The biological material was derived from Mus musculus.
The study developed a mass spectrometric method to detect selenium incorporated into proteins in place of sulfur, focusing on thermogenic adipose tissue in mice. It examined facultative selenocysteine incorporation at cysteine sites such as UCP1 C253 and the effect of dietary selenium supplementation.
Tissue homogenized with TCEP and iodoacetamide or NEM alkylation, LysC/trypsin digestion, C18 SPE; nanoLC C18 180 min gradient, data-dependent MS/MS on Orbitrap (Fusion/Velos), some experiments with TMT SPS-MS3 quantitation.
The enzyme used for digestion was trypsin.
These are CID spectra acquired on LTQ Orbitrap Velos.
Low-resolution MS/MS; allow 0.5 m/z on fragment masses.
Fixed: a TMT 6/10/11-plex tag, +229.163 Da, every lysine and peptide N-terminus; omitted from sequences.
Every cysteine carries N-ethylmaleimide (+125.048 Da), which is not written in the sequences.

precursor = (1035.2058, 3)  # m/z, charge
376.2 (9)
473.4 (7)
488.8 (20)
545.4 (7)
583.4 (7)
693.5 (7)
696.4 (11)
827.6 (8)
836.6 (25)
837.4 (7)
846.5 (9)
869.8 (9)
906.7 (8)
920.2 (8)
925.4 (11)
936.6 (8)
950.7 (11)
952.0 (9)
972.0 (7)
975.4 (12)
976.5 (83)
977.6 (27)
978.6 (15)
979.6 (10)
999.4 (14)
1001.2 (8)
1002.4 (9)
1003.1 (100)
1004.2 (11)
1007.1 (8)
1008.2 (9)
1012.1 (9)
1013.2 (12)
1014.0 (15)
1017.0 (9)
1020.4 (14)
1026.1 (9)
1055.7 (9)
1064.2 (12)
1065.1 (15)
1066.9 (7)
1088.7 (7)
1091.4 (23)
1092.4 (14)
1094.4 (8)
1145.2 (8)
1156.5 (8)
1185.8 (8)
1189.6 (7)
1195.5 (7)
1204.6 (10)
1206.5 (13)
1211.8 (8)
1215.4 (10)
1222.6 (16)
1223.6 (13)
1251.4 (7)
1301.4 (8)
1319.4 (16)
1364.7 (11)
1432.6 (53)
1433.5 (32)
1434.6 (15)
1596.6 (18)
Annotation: y1 376.2; y7^2 488.8; y8^2 545.4; y4 693.5; y14-H2O^2 827.6; y14^2 836.6; b14^2 950.7; y7 976.5; y7 13C 977.6; y17^2 1007.1; b15^2 1008.2; b16-H2O^2 1055.7; b6 1091.4; b6 13C 1092.4; y9 1204.6; b19^2 1206.5; b8-H2O 1301.4; b8 1319.4; b22^2 1364.7; b9 1432.6; b9 13C 1433.5
Call: VYCENQPMLPIGLSDIPGEAM[+15.9949]VK (strong, 90%)
Elemental formula: C132[13C]8H225N29[15N]2O41S3 | Monoisotopic mass: 3102.5845 Da | Cleavages seen: 8 of 22 | Precursor neutral mass: 3102.596 Da